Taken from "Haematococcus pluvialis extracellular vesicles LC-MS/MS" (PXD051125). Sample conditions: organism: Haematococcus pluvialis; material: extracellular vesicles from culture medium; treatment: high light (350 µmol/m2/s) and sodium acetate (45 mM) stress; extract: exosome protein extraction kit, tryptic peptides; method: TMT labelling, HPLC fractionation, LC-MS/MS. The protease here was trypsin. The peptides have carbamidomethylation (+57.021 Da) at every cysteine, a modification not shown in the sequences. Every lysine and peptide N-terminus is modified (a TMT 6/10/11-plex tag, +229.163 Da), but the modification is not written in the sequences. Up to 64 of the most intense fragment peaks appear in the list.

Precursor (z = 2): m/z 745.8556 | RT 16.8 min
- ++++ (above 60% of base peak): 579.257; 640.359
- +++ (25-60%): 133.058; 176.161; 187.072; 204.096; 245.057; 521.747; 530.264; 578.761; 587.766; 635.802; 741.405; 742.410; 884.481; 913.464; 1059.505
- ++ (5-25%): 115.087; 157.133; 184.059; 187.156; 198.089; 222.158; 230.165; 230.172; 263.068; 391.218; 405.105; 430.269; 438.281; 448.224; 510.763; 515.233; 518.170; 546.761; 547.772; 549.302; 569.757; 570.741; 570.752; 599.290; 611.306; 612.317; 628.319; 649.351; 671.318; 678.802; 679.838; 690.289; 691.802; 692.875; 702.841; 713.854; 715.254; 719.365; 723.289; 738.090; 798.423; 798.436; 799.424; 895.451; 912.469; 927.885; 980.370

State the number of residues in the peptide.
13 amino acid residues.

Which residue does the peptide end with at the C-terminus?
Asparagine, N.

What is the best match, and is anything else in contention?
- AAGPNTGNM[Oxidation]DLAN: secure

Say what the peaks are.
204.10 (y2), 640.36 (b5), 741.41 (b6), 912.47 (b8), 1059.51 (b9), 187.07 (y2-NH3), 895.45 (b8-NH3), 884.48 (a8), 713.85 (prec-CH4SO^2+)

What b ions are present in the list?
b5, b6, b8 and b9.

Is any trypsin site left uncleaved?
None.

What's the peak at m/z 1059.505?
m/z 1059.505 represents b9, namely the first 9 residues (AAGPNTGNM), charge 1+.

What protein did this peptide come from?
Nucleotide-diphospho-sugar transferase domain-containing protein (HaLaN_09590, A0A699YVS3, Haematococcus lacustris), residues 181 to 193.